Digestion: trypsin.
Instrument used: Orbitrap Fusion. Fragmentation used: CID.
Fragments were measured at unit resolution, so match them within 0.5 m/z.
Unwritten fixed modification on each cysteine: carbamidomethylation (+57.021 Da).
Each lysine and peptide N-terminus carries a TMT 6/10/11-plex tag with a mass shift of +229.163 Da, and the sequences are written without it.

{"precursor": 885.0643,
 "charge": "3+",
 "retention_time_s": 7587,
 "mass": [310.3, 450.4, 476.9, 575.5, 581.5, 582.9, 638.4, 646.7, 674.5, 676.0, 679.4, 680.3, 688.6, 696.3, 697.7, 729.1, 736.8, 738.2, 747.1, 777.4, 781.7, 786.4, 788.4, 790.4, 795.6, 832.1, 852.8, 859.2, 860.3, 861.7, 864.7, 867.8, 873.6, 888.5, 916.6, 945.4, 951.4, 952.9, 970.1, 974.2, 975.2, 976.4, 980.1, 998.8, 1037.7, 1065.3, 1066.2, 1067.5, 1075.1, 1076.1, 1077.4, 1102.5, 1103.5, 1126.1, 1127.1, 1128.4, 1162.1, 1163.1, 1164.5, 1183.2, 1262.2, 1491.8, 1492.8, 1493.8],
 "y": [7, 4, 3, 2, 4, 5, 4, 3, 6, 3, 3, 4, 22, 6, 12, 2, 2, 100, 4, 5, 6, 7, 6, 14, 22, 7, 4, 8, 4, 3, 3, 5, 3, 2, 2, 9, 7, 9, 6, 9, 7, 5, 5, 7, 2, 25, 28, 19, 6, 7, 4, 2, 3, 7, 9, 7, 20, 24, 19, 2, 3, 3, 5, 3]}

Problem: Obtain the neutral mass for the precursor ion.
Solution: In daltons, 2652.171, from (m/z − 1.00728) × 3.

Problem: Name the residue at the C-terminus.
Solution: Arginine, written R.

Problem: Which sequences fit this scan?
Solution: TIMVNYNPETVSTDYDMCDR
Estimated confidence: high

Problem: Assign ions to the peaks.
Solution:
y6	859.2
y7	974.2
b5	788.4
b6	951.4
b7	1065.3
b11	1491.8
b12++	790.4
b17++	1102.5
y12-NH3++ or b11-NH3++	738.2
y9 or y19++	1162.1
y6 13C	860.3
y7 13C	975.2

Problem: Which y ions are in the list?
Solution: y6 and y7.

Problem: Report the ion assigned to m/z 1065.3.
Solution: That peak, m/z 1065.3, is b7: the first 7 residues (TIMVNYN), charge 1+.

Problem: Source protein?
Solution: Multifunctional protein CAD (CAD, P27708), residues 969 to 988.

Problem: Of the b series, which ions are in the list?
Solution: b5, b6, b7, b11, b12 and b17.